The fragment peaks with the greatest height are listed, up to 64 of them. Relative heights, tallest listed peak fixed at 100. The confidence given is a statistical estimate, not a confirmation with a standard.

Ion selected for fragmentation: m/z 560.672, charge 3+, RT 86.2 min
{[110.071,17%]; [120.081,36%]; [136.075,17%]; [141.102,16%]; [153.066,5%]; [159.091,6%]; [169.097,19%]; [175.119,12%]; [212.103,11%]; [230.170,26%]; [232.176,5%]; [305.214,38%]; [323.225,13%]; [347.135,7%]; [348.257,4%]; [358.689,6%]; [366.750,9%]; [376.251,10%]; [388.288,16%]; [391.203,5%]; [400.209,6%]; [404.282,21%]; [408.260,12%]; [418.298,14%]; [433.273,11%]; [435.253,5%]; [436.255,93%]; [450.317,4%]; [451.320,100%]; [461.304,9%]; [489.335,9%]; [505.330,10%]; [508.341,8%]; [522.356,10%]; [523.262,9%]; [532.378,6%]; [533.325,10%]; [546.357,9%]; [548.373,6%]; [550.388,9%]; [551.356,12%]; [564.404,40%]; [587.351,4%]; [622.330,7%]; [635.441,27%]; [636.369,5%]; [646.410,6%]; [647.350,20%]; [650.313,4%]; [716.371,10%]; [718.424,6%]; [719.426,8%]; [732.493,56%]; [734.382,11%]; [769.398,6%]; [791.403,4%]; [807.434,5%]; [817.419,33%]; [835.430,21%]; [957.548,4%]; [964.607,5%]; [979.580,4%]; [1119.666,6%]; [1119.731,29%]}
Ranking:
#1 [TMTpro]-MPNSTIPALK[TMTpro], 0.99
Elemental formula: C63[13C]14H132N14[15N]4O20S
Explained intensity: 54%
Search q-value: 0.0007
Protein match: Lysophospholipid acyltransferase 5 (Lpcat3, Q91V01)
Protein positions: 223-232
Organism: Mus musculus
Neutral mass: 1678.994 Da
Order taken from the database: P2-N3
Interpreted peaks:
451.320 → y_1
436.255 → b_1
732.493 → y_4
564.404 → y_2
305.214 → whole tag
817.419 → b_5-H2O
635.441 → y_3
835.430 → b_5
647.350 → b_3
169.097 → internal PA
141.102 → internal PA-CO
408.260 → a_1
734.382 → b_4
212.103 → internal PN
716.371 → b_4-H2O
366.750 → y_4++
807.434 → a_5

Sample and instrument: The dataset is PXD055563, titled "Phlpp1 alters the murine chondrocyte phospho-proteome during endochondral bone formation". Species of origin: Mus musculus. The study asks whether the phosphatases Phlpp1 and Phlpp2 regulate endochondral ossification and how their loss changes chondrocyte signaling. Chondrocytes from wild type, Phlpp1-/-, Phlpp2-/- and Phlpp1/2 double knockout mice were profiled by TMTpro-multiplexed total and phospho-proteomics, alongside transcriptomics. Sample conditions: material: chondrocytes; extract: total protein (unenriched); fraction: 05. Digest: trypsin. Instrument used: Orbitrap Fusion Lumos.